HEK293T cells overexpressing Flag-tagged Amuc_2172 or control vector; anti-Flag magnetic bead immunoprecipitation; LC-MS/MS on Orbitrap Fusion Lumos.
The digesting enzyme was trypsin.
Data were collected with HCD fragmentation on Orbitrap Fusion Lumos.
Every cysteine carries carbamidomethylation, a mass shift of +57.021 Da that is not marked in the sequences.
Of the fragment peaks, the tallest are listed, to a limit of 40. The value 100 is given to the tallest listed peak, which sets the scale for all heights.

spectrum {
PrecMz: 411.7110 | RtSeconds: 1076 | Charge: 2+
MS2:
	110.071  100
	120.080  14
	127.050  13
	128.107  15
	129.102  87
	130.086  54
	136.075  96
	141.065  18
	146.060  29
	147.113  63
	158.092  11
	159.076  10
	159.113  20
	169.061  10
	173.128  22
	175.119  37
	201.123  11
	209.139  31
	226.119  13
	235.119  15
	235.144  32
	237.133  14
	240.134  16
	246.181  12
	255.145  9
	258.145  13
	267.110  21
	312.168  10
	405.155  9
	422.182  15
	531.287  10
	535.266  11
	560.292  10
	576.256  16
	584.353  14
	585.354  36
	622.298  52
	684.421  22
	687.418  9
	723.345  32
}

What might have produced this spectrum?
1. VTSLCSR (99%)

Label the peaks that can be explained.
158.092 = y_1-17, 173.128 = a_2, 175.119 = y_1, 201.123 = b_2, 405.155 = y_3-17, 422.182 = y_3, 535.266 = y_4, 622.298 = y_5, 723.345 = y_6

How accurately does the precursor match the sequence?
The computed m/z is 411.7105; the error is therefore +1.1 ppm.

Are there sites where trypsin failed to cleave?
It has none.

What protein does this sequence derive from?
Nuclear pore complex protein Nup98-Nup96 (NUP98, P52948), residues 1723 to 1729.